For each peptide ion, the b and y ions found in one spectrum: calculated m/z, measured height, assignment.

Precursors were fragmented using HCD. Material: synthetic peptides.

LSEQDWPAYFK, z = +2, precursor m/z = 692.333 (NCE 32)
147.113 [12] [y1]
201.123 [15] [b2]
294.181 [23] [y2]
313.171 [1] [y5(2+)]
330.166 [3] [b3]
457.245 [19] [y3]
458.225 [2] [b4]
527.753 [2] [y8(2+)]
528.282 [8] [y4]
573.251 [4] [b5]
625.334 [100] [y5]
759.331 [1] [b6]
811.414 [37] [y6]
926.441 [32] [y7]
1054.499 [16] [y8]
1183.542 [14] [y9]
1270.574 [19] [y10]

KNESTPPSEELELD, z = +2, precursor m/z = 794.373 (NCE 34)
134.045 [34] [y1]
247.129 [100] [y2]
372.188 [21] [b3]
376.171 [7] [y3]
377.690 [3] [b7(2+)]
459.220 [13] [b4]
485.727 [7] [b9(2+)]
550.249 [21] [b10(2+)]
560.267 [92] [b5]
606.791 [8] [b11(2+)]
657.320 [16] [b6]
671.312 [10] [b12(2+)]
727.854 [3] [b13(2+)]
754.373 [20] [b7]
841.405 [14] [b8]
931.425 [7] [y8]
970.448 [26] [b9]
1028.478 [57] [y9]
1099.490 [66] [b10]
1212.574 [17] [b11]
1341.617 [24] [b12]

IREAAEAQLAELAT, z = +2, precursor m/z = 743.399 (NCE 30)
120.066 [8] [y1]
191.103 [15] [y2]
270.192 [3] [b2]
304.187 [4] [y3]
371.198 [9] [b7(2+)]
399.235 [2] [b3]
433.229 [2] [y4]
435.227 [56] [b8(2+)]
470.272 [4] [b4]
491.769 [89] [b9(2+)]
504.266 [2] [y5]
527.288 [65] [b10(2+)]
541.309 [6] [b5]
591.809 [49] [b11(2+)]
648.351 [5] [b12(2+)]
670.352 [19] [b6]
683.870 [2] [b13(2+)]
741.389 [16] [b7]
869.448 [76] [b8]
982.532 [37] [b9]
1053.569 [31] [b10]
1182.611 [100] [b11]
1295.695 [17] [b12]

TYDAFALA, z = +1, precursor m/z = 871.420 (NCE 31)
203.139 [15] [y2]
265.118 [27] [b2]
274.176 [2] [y3]
380.145 [100] [b3]
421.245 [3] [y4]
451.182 [54] [b4]
598.251 [14] [b5]
669.288 [16] [b6]
782.372 [3] [b7]

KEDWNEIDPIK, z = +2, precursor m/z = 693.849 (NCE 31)
147.113 [38] [y1]
258.145 [7] [b2]
260.197 [9] [y2]
357.250 [100] [y3]
373.172 [13] [b3]
472.277 [14] [y4]
515.727 [3] [b8(2+)]
559.251 [6] [b4]
564.254 [1] [b9(2+)]
585.361 [7] [y5]
673.294 [3] [b5]
714.403 [6] [y6]
802.337 [14] [b6]
828.446 [12] [y7]
915.421 [10] [b7]
1014.525 [13] [y8]
1030.448 [73] [b8]
1127.500 [2] [b9]
1129.552 [27] [y9]
1240.584 [11] [b10]
1258.595 [20] [y10]

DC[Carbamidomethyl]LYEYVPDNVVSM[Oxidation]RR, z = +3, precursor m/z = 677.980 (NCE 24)
276.065 [41] [b2]
389.149 [25] [b3]
439.237 [5] [y7(2+)]
545.277 [14] [y9(2+)]
552.212 [5] [b4]
594.811 [14] [y10(2+)]
676.343 [40] [y11(2+)]
681.255 [3] [b5]
740.864 [62] [y12(2+)]
822.396 [100] [y13(2+)]
844.318 [1] [b6]
878.938 [42] [y14(2+)]

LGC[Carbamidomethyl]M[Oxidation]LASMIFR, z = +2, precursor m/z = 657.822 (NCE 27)
171.113 [3] [b2]
175.119 [12] [y1]
322.187 [24] [y2]
331.143 [28] [b3]
435.271 [16] [y3]
478.179 [23] [b4]
492.754 [6] [y8(2+)]
566.312 [20] [y4]
572.769 [80] [y9(2+)]
591.263 [15] [b5]
601.280 [19] [y10(2+)]
653.344 [71] [y5]
662.300 [12] [b6]
724.381 [100] [y6]
749.332 [3] [b7]
837.465 [63] [y7]
880.373 [5] [b8]
984.501 [46] [y8]
993.457 [3] [b9]
1140.525 [2] [b10]
1144.531 [4] [y9]
1201.553 [15] [y10]

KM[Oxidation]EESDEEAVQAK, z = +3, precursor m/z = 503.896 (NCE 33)
147.113 [13] [y1]
218.150 [36] [y2]
223.142 [2] [y4(2+)]
258.661 [4] [y5(2+)]
267.615 [2] [b4(2+)]
276.138 [10] [b2]
311.131 [2] [b5(2+)]
346.208 [37] [y3]
368.645 [3] [b6(2+)]
405.180 [8] [b3]
433.166 [3] [b7(2+)]
445.277 [64] [y4]
497.687 [2] [b8(2+)]
516.314 [100] [y5]
534.223 [18] [b4]
621.255 [15] [b5]
645.357 [54] [y6]
736.282 [52] [b6]
774.399 [12] [y7]
865.324 [32] [b7]
889.426 [3] [y8]
994.367 [11] [b8]
1065.404 [5] [b9]

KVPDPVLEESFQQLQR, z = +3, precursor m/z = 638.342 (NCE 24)
175.119 [44] [y1]
228.171 [17] [b2]
272.664 [4] [y4(2+)]
303.178 [55] [y2]
318.689 [5] [b6(2+)]
336.693 [12] [y5(2+)]
375.231 [5] [b7(2+)]
410.227 [20] [y6(2+)]
416.262 [42] [y3]
439.753 [32] [b8(2+)]
440.250 [22] [b4]
453.743 [14] [y7(2+)]
504.274 [28] [b9(2+)]
518.265 [6] [y8(2+)]
537.303 [14] [b5]
544.320 [80] [y4]
547.790 [25] [b10(2+)]
582.786 [4] [y9(2+)]
621.324 [4] [b11(2+)]
636.372 [68] [b6]
639.328 [21] [y10(2+)]
672.379 [100] [y5]
685.354 [11] [b12(2+)]
737.388 [11] [y12(2+)]
749.456 [39] [b7]
805.925 [17] [b14(2+)]
819.447 [52] [y6]
843.428 [34] [y14(2+)]
878.498 [44] [b8]
906.479 [70] [y7]
1007.541 [29] [b9]
1035.522 [40] [y8]
1094.573 [33] [b10]
1164.564 [25] [y9]
1241.641 [19] [b11]
1277.648 [6] [y10]
1369.700 [11] [b12]

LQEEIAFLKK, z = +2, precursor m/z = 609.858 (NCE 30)
147.113 [10] [y1]
242.150 [71] [b2]
275.208 [14] [y2]
371.193 [12] [b3]
388.292 [10] [y3]
489.287 [3] [y8(2+)]
500.235 [10] [b4]
535.360 [10] [y4]
553.316 [20] [y9(2+)]
606.397 [21] [y5]
613.319 [2] [b5]
684.356 [1] [b6]
719.481 [15] [y6]
831.425 [3] [b7]
848.524 [26] [y7]
944.509 [1] [b8]
977.567 [100] [y8]
1105.625 [6] [y9]

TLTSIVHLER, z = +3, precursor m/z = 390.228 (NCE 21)
175.119 [2] [y1]
215.139 [15] [b2]
277.656 [4] [y4(2+)]
304.162 [2] [y2]
316.187 [1] [b3]
327.190 [7] [y5(2+)]
383.732 [6] [y6(2+)]
417.246 [5] [y3]
427.248 [15] [y7(2+)]
477.772 [100] [y8(2+)]
534.314 [8] [y9(2+)]
554.305 [14] [y4]
653.373 [17] [y5]
766.457 [2] [y6]
853.489 [1] [y7]